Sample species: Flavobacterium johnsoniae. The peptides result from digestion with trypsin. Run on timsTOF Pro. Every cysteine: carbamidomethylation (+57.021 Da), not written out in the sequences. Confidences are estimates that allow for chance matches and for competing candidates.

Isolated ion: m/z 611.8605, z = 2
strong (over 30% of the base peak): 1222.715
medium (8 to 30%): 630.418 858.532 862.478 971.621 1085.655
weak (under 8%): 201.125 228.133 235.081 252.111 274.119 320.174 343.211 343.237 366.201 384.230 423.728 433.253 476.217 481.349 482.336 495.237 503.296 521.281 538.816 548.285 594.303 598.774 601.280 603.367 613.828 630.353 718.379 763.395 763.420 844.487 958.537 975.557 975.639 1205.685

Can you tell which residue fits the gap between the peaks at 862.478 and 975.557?
The residue matching the gap of 113.079 is leucine or isoleucine (L/I), residue mass 113.084.

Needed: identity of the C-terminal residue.
K, that is, lysine.

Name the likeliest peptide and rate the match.
1. HNLEVLGVITK, probability 99%

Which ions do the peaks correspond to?
b(2)-NH3 at 235.081 | b(2) at 252.111 | y(3)-H2O at 343.237 | b(4)-H2O at 476.217 | b(10)^2 at 538.816 | y(6) at 630.418 | b(7) at 763.420 | y(8) at 858.532 | b(8) at 862.478 | b(9)-NH3 at 958.537 | y(9) at 971.621 | b(9) at 975.557 | y(10) at 1085.655 | p at 1222.715

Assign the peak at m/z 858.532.
That's y(8) at m/z 858.532, in other words the last 8 residues (EVLGVITK), charge 1+.